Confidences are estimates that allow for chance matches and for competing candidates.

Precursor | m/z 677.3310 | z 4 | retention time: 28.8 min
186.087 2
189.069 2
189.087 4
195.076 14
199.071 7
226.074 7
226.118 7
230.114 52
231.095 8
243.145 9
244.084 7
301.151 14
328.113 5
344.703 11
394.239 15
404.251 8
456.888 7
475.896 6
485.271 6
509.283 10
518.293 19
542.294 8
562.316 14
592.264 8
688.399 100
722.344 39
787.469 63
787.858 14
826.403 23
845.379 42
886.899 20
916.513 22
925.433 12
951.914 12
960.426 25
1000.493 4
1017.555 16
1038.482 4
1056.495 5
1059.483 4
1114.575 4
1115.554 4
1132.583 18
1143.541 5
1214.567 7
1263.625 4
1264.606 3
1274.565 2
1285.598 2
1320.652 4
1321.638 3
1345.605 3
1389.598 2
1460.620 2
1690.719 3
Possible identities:
* TQASKDRPDATNTGMDTEVGLNKEK [0.99]
Mods: none; Molecular formula: C109H184N34O44S; Monoisotopic mass: 2705.2926 Da; Precursor error: +0.8 ppm; Intensity explained: 78%; Bond coverage: 11 of 24; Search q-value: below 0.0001; Observed mass: 2705.295 Da
Peaks accounted for: 189.069: internal GM, 230.114: b2, 231.095: internal TE, 243.145: internal NK, 301.151: b3, 344.703: y6^2+, 394.239: y7^2+, 404.251: y3, 485.271: internal LNKE, 509.283: y9^2+, 518.293: y4, 688.399: y6, 722.344: b14^2+, 787.469: y7, 787.858: b15^2+, 826.403: y23^3+, 845.379: b16^2+, 886.899: b17-H2O^2+, 916.513: y8, 951.914: b18-NH3^2+, 960.426: b18^2+, 1017.555: y9, 1114.575: y10-H2O, 1115.554: y10-NH3, 1132.583: y10, 1263.625: y11, 1320.652: y12

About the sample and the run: The sample was taken from Mus musculus. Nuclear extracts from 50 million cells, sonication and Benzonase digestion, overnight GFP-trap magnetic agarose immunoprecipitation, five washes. Experimental condition: material: nuclear extract; extract: GFP-trap immunoprecipitate. Proteins were proteolysed with trypsin. Instrument: Q Exactive HF-X; fragmentation: HCD.